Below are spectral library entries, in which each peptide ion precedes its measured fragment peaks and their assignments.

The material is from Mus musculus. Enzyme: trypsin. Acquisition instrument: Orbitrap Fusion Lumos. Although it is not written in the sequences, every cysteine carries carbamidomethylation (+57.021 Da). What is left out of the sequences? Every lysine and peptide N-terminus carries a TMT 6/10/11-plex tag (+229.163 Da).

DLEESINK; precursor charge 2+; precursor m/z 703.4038
136.076(5.2)
173.150(4.7)
175.119(5.4)
175.157(2.4)
176.160(5.8)
186.153(4.3)
188.160(9.1)
229.167(2.2)
230.171(100.0) cleaved tag
232.141(2.3)
243.134(2.7) internal LE
247.197(2.1)
248.181(6.8)
273.213(14.6)
275.176(2.2)
286.672(2.3)
301.208(3.6)
313.244(3.5)
330.271(2.3)
345.198(48.8) b1+
359.214(3.1)
376.277(29.0) y1+
416.235(6.7)
430.287(11.6) a2+
458.257(2.4)
458.282(13.8) b2+
473.293(5.0) y2-NH3+
490.320(21.9) y2+
539.340(3.3)
559.330(9.2) a3+
573.310(6.0)
574.312(7.3)
579.299(2.9)
587.325(28.6) b3+
603.404(9.6) y3+
658.373(2.1)
671.886(7.0)
688.373(7.5) a4+
690.436(16.2) y4+
694.397(3.4) parent-H2O++
716.368(26.9) b4+
739.421(2.6)
775.406(7.6) a5+
785.389(8.0) b5-H2O+
795.374(2.6)
801.469(2.5) y5-H2O+
803.400(31.2) b5+
819.479(11.2) y5+
830.413(4.6)
866.411(2.7)
888.490(5.7) a6+
898.474(5.3) b6-H2O+
916.484(8.6) b6+
948.521(7.3) y6+
1030.527(7.1) b7+
1031.515(8.6)
1048.539(5.2)
1061.606(7.2) y7+
1176.633(4.2)
1230.650(4.8)
1233.657(3.0)
1247.670(11.7)
1248.670(18.1)
1251.679(11.9)
Reliability: very strong

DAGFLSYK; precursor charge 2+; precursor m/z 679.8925
120.081(10.0) Imm-F
136.076(8.1) Imm-Y
159.092(4.4)
173.150(6.0)
175.120(9.5)
175.157(3.8)
176.160(6.0)
186.153(6.3)
188.160(11.3)
218.150(2.6)
219.148(2.6)
229.168(3.9)
230.171(100.0) cleaved tag
247.197(3.0)
248.181(24.9)
273.213(15.3)
276.135(3.3) internal AGF
288.204(5.6)
301.208(3.2)
301.245(3.3)
315.261(3.3)
343.255(5.6)
345.198(49.0) b1+
376.277(46.1) y1+
388.241(14.0) a2+
414.293(5.8)
416.235(16.8) b2+
464.272(4.0)
469.246(2.5)
472.254(2.5)
473.257(32.4) b3+
473.330(8.4)
481.274(5.1)
523.346(2.4)
539.341(23.1) y2+
542.352(8.2)
580.342(3.8)
592.331(33.5) a4+
608.363(2.6) y3-H2O+
616.307(2.8)
620.326(49.8) b4+
626.373(35.0) y3+
641.421(2.7)
647.876(3.2)
671.389(2.6)
692.384(3.0)
705.415(11.2) a5+
733.411(29.4) b5+
739.458(17.9) y4+
792.448(5.8) a6+
802.432(10.3) b6-H2O+
820.443(21.2) b6+
886.525(5.0) y5+
943.547(10.2) y6+
955.511(6.7) a7+
965.496(4.9) b7-H2O+
983.510(5.1) b7+
1001.518(5.3)
1014.584(16.6) y7+
1129.611(8.0)
1183.635(2.8)
1200.648(13.5)
1201.649(25.3)
1204.658(18.6)
Reliability: very strong